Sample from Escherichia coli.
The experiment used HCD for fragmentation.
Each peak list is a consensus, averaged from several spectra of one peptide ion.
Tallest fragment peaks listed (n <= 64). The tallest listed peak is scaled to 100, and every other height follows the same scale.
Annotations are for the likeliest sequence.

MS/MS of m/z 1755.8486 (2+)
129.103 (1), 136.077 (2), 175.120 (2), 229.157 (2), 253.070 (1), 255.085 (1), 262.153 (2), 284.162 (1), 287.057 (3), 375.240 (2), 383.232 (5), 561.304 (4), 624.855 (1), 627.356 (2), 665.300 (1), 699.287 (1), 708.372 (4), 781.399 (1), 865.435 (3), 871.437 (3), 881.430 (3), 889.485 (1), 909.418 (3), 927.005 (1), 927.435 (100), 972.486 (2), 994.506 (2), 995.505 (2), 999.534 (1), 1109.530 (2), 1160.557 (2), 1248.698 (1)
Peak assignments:
136.077  Y immonium
175.120  y(1)
262.153  y(2)
284.162  b(3)-H2O
375.240  y(3)
561.304  y(5)
708.372  y(6)
871.437  y(7)
972.486  y(8)
999.534  b(9)
What it could be:
- STIFVQSHVPEHAQLGWALNC[Carbamidomethyl]YTYFGELSR (highly likely)
Formula: C160H232N42O46S
Calculated monoisotopic mass: 3509.6827 Da
Share of listed intensity explained: 14%
Bond coverage: 8 of 29
Protein's organism: Escherichia coli
Order not shown by the fragments: S1-V9, P10-Y22, G26-E27